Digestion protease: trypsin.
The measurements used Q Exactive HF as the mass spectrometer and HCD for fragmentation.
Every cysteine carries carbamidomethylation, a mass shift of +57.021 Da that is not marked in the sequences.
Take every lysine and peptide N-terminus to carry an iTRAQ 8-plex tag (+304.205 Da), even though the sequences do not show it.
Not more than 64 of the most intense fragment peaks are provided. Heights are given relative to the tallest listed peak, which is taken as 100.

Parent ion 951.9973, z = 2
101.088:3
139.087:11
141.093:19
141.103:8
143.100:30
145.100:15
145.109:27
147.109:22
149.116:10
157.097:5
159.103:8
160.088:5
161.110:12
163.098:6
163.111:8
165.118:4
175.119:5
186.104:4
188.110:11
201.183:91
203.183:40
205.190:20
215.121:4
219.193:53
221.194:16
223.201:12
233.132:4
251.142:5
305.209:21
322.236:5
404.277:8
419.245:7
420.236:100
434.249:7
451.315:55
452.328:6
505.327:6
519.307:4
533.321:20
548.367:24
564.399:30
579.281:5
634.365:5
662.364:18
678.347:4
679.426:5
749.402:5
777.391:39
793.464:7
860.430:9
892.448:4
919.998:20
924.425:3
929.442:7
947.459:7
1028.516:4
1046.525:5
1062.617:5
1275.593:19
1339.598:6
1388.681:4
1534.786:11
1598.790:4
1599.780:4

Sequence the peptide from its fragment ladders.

For precursor m/z 951.9973 and charge 2+: neutral mass 1901.980 Da.

y series, C-terminal residue first, counted from water plus a proton (19.018):
y1 451.315: +432.297 = K(+304.21)
y2 564.399: +113.084 = L/I
y3 679.426: +115.027 = D
y4 793.464: +114.038 = N
Whole peptide (MH+) minus the last y ion: 1109.52 = an unassigned stretch

The b-ion series, read from the N-terminus, with a start of 1.007 (one proton):
b1 420.236: +419.229 = D with the terminal +304.21
b2 519.307: +99.071 = V
b4 777.391: +258.084 = perhaps E + E
b5 924.425: +147.034 = M(+15.99)
b 1339.598: +415.173 = an unassigned stretch
Going from the last b ion to the whole peptide (MH+ minus water): 545.38 = a gap consistent with K(+304.21) + L/I

From b 924.425, y 793.464 and the neutral mass: 186.11 = a gap consistent with S + V

Putting the steps together: DV<258.084>M[Oxidation]<186.11>NDLK. This is not a full sequence. L stands for leucine or isoleucine, which have the same mass.

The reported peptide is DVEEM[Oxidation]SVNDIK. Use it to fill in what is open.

258.084 = EE (calculated 258.085)
186.11 = SV (calculated 186.100)
The peptide's calculated mass is 1901.987 Da.

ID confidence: almost certain, 99%
Peak assignments: b1 = 420.236, y1 = 451.315, b4 = 777.391, y2 = 564.399, whole tag = 305.209, precursor-CH4SO^2 = 919.998, b9-CH4SO = 1275.593, b5-CH4SO = 860.430, y4 = 793.464, b6-CH4SO = 947.459, b9 = 1339.598, b7-CH4SO = 1046.525, y3 = 679.426, b10-CH4SO = 1388.681, b2 = 519.307, b5 = 924.425